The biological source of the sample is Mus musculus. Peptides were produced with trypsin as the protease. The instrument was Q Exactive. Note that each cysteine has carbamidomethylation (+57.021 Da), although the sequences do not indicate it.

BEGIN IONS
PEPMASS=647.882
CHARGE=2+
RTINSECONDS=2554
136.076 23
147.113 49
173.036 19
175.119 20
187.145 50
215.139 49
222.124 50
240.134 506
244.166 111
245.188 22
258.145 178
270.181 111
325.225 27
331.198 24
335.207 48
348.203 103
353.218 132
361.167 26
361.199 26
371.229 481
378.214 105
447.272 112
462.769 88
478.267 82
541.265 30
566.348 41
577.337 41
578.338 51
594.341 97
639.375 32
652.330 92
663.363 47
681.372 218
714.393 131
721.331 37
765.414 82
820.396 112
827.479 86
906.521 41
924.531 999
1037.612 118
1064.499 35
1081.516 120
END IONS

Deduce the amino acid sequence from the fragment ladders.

With m/z 647.882 and charge 2+, the precursor has a neutral mass of 1293.749 Da.

With water plus a proton (19.018) as the starting point, the y ladder from the C-terminus reads:
y1 147.113: +128.095 = K
y2 244.166: +97.053 = P
y3 331.198: +87.032 = S
y4 478.267: +147.069 = F
y5 577.337: +99.070 = V
y6 714.393: +137.056 = H
y7 827.479: +113.086 = L/I
y8 924.531: +97.052 = P
y9 1037.612: +113.081 = L/I
What is left from the last y ion to MH+: 257.14 = tentatively E + K, or R + T, order unknown

Start at 1.007 (a proton) and follow the b series from the N-terminus:
b2 258.145: +257.138 = tentatively E + K, or R + T, order unknown
b3 371.229: +113.084 = L/I

So far the sequence reads [257.138]LPLHVFSPK, with masses in place of the unread parts. Leu and Ile weigh the same, so both are written L.

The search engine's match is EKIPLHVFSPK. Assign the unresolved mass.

Gap 257.138 -> EK (257.138)
Total: 1293.745 Da calculated, 1293.749 Da from the precursor.

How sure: 99%
Assigned peaks: [(147.11, "y1"), (244.17, "y2"), (331.20, "y3"), (478.27, "y4"), (577.34, "y5"), (714.39, "y6"), (827.48, "y7"), (924.53, "y8"), (462.77, "y8++"), (1037.61, "y9"), (258.15, "b2"), (371.23, "b3"), (906.52, "y8-H2O"), (240.13, "b2-H2O"), (353.22, "b3-H2O"), (348.20, "PLH internal"), (447.27, "PLHV internal"), (594.34, "PLHVF internal"), (681.37, "PLHVFS internal")]